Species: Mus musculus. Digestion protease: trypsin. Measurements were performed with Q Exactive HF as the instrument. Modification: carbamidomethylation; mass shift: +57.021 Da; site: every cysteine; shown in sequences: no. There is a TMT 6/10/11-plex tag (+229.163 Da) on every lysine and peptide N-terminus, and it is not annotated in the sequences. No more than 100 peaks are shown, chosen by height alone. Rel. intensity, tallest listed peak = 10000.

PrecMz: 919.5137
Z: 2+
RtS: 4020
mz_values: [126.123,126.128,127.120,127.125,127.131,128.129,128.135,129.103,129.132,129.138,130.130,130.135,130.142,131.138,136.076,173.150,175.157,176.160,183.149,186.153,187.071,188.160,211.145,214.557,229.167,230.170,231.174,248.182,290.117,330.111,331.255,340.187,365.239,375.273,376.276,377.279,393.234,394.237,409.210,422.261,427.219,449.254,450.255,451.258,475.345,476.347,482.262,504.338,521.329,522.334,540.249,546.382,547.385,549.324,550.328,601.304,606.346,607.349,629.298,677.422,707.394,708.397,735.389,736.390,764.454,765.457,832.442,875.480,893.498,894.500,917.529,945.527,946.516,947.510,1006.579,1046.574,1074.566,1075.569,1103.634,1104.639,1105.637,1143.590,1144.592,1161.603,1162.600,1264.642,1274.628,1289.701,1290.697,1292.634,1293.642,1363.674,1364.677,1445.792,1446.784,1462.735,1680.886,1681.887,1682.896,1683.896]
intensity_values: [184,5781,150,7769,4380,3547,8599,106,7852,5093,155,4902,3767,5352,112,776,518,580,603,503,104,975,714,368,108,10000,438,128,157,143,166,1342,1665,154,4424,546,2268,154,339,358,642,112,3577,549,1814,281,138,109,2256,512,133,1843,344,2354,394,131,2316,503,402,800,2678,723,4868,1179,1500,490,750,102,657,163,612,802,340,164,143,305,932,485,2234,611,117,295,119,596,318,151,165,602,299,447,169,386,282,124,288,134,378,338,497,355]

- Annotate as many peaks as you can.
  376.276 is y1, 475.345 is y2, 546.382 is y3, 677.422 is y4, 764.454 is y5, 893.498 is y6, 1006.579 is y7, 1103.634 is y8, 1289.701 is y10, 1445.792 is y12, 393.234 is b1, 450.255 is b2, 549.324 is b3, 606.346 is b4, 735.389 is b5, 832.442 is b6, 945.527 is b7, 1074.566 is b8, 1161.603 is b9, 1292.634 is b10, 1363.674 is b11, 1462.735 is b12, 875.480 is y6-H2O, 1143.590 is b9-H2O, 1274.628 is b10-H2O, 365.239 is a1, 422.261 is a2, 521.329 is a3, 707.394 is a5, 917.529 is a7, 1046.574 is a8, 1264.642 is a10, 183.149 is int(PL-CO), 187.071 is int(GE), 211.145 is int(PL), 290.117 is int(SMA), 340.187 is int(EPL), 427.219 is int(PLES), 629.298 is int(PLESMA), 136.076 is imm. Y, 230.170 is tag ion, 126.123 is tag reporter, 126.128 is tag reporter, 127.120 is tag reporter, 127.125 is tag reporter, 127.131 is tag reporter, 128.129 is tag reporter, 128.135 is tag reporter, 129.132 is tag reporter, 129.138 is tag reporter, 130.130 is tag reporter, 130.135 is tag reporter, 130.142 is tag reporter, 131.138 is tag reporter, 231.174 is tag ion iso1, 377.279 is y1 iso1, 394.237 is b1 iso1, 451.258 is b2 iso1, 476.347 is y2 iso1, 522.334 is a3 iso1, 547.385 is y3 iso1, 550.328 is b3 iso1, 607.349 is b4 iso1, 708.397 is a5 iso1, 736.390 is b5 iso1, 765.457 is y5 iso1, 894.500 is y6 iso1, 1075.569 is b8 iso1, 1104.639 is y8 iso1, 1105.637 is y8 iso2, 1144.592 is b9-H2O iso1, 1162.600 is b9 iso1, 1290.697 is y10 iso1, 1293.642 is b10 iso1, 1364.677 is b11 iso1

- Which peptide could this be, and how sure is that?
  - YGVGEPLESMAVK - firm, 99%

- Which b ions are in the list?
  b1, b2, b3, b4, b5, b6, b7, b8, b9, b10, b11 and b12.

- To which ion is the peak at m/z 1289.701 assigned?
  The ion at m/z 1289.701 is y10, corresponding to the last 10 residues (GEPLESMAVK), charge 1+.

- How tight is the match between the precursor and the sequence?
  theoretical_mz=919.5103; error=+3.7 ppm.